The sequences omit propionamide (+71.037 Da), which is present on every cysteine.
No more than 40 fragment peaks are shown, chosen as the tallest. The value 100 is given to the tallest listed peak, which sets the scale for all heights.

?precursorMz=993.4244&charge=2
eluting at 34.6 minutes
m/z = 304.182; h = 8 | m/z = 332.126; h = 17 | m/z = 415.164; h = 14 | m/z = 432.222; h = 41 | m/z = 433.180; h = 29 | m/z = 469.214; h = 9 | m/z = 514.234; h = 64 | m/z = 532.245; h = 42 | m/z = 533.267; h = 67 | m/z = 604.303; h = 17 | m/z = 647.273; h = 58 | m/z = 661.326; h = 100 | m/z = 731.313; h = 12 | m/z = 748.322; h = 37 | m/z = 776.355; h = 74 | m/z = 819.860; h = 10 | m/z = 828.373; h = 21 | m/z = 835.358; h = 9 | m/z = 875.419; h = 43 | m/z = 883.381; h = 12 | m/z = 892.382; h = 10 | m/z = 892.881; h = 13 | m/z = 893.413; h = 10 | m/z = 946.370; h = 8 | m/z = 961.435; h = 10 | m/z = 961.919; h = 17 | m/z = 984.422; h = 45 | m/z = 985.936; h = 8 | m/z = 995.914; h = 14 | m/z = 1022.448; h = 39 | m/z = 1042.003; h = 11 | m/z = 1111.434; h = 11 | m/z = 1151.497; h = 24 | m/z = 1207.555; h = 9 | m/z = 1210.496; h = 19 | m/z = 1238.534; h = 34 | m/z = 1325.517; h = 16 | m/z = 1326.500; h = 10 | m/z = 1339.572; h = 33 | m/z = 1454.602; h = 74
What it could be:
1. MAETVDTSEM[Oxidation]VN[Deamidated]GATEQR (very high)
Mods: oxidation on M10 and deamidation on N12
Formula: C77H128N22O35S2
Calculated monoisotopic mass: 1984.8354 Da
Error: -0.6 ppm
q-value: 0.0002
Taxon: Homo sapiens
Measured neutral mass: 1984.834 Da
Residues the ladder does not order: M1-A2, E16-R18
Fragment assignments: 432.22: y3 +EQR, 533.27: y4 +T, 604.30: y5 +A, 661.33: y6 +G, 776.36: y7 +N[Deamidated], 875.42: y8 +V, 1022.45: y9 +M[Oxidation], 1151.50: y10 +E, 1238.53: y11 +S, 1339.57: y12 +T, 1454.60: y13 +D, 892.38: y16 2+ +ETV, 332.13: b3 +MAE, 433.18: b4 +T, 532.25: b5 +V, 647.27: b6 +D, 748.32: b7 +T, 835.36: b8 +S, 1111.43: b10 +EM[Oxidation], 1210.50: b11 +V, 1325.52: b12 +N[Deamidated], 883.38: y16-H2O 2+, 415.16: b4-H2O, 514.23: b5-H2O, 946.37: b9-H2O, 984.42: parent-H2O 2+, 892.88: y16 2+ iso1

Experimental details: Material from Homo sapiens was analysed. Sample conditions: material: cerebral cortex; clinical group: chronic traumatic encephalopathy; extract: sarkosyl-insoluble fraction. Digestion: trypsin. Acquisition was done on timsTOF Pro.